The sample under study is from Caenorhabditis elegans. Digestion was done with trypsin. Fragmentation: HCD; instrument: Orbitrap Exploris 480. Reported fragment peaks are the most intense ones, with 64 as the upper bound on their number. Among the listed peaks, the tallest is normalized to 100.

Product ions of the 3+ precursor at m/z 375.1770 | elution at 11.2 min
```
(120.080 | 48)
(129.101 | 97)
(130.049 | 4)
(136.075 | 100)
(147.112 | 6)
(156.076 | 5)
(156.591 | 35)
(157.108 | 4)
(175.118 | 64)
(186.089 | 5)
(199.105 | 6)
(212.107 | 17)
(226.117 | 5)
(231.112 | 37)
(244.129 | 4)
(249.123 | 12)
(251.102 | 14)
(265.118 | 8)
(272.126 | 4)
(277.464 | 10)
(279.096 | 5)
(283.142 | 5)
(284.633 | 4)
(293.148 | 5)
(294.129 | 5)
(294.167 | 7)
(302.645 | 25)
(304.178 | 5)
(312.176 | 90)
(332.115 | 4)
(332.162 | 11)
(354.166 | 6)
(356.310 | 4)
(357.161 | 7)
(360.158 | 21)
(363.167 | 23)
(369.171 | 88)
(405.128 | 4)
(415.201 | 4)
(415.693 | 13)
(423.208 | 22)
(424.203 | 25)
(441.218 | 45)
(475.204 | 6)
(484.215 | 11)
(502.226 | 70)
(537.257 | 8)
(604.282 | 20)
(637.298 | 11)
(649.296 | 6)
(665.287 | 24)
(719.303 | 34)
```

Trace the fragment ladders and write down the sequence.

The uncharged mass of the precursor at m/z 375.1770 (3+) is 1122.509 Da.

y ladder (C-terminus first), start = water + proton (19.018):
y1 175.118: +156.100 = R
y2 312.176: +137.058 = H
y3 441.218: +129.042 = E
y4 604.282: +163.064 = Y
y5 719.303: +115.021 = D
Going from the last y ion to the whole peptide (MH+): 404.21 = a stretch that the mass alone does not identify

Putting the steps together: (404.21 Da)DYEHR. This is not a full sequence.

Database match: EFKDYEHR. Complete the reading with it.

404.21 = EFK (calculated 404.206)
Peptide mass: 1122.509 Da (calculated).

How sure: very strong
Explained peaks: 120.080 F immonium, 136.075 Y immonium, 156.591 y2²⁺, 157.108 y1-H2O, 175.118 y1, 212.107 y3-H2O²⁺, 244.129 internal KD, 249.123 a2, 251.102 internal DY-CO, 279.096 internal DY, 294.129 y4-NH3²⁺, 294.167 y2-H2O, 302.645 y4²⁺, 312.176 y2, 332.162 y7³⁺, 360.158 y5²⁺, 369.171 prec-H2O³⁺, 415.201 y6-H2O²⁺, 415.693 y6-NH3²⁺, 423.208 y3-H2O, 424.203 y6²⁺, 441.218 y3, 475.204 b7²⁺, 502.226 b4-H2O, 604.282 y4, 665.287 b5-H2O, 719.303 y5